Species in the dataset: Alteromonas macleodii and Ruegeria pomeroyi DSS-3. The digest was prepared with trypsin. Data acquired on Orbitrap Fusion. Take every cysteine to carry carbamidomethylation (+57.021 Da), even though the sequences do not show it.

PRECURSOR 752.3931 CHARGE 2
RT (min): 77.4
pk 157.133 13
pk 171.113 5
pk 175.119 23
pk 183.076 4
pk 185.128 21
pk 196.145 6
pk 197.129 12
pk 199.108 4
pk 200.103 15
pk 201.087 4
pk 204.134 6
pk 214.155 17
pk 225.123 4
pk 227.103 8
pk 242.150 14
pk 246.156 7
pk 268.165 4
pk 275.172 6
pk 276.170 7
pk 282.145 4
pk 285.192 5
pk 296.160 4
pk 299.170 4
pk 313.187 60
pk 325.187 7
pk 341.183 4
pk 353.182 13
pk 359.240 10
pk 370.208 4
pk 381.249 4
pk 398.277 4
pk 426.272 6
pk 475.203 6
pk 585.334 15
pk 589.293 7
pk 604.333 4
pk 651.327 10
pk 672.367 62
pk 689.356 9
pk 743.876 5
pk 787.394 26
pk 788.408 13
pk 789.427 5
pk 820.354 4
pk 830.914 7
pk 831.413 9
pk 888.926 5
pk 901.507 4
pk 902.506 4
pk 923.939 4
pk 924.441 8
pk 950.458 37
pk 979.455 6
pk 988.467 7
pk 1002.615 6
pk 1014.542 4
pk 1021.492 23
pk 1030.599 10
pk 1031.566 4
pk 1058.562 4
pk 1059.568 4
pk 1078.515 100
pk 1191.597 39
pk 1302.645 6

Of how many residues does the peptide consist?
A total of 14 residues.

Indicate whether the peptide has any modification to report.
No, none to report.

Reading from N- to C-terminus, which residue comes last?
Arginine [R].

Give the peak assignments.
{"y1 +R": 175.119, "y2 +A": 246.156, "y3 +I": 359.240, "y5 +PE": 585.334, "y6 +S": 672.367, "y7 +D": 787.394, "y8 +Y": 950.458, "y9 +A": 1021.492, "y10 +G": 1078.515, "y11 +L": 1191.597, "b2 +LA": 185.128, "b3 +Q": 313.187, "b4 +L": 426.272, "y12-H2O++": 651.327, "b3-NH3": 296.160, "a2": 157.133, "a3": 285.192, "a4": 398.277, "p-NH3++": 743.876, "internal LG": 171.113, "internal PE-CO": 199.108, "internal AQ": 200.103, "internal QL-CO": 214.155, "internal PE": 227.103, "internal QL": 242.150, "internal QLG": 299.170, "internal AQLG": 370.208}

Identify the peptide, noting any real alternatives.
1) LAQLGAYDSPEIAR (very strong)

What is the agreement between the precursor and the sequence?
The calculated m/z comes out at 752.3937, for an error of -0.8 ppm.

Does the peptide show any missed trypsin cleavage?
Missed sites: 0.

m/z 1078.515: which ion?
m/z 1078.515 is due to y10, that is, the last 10 residues (GAYDSPEIAR), charge 1+.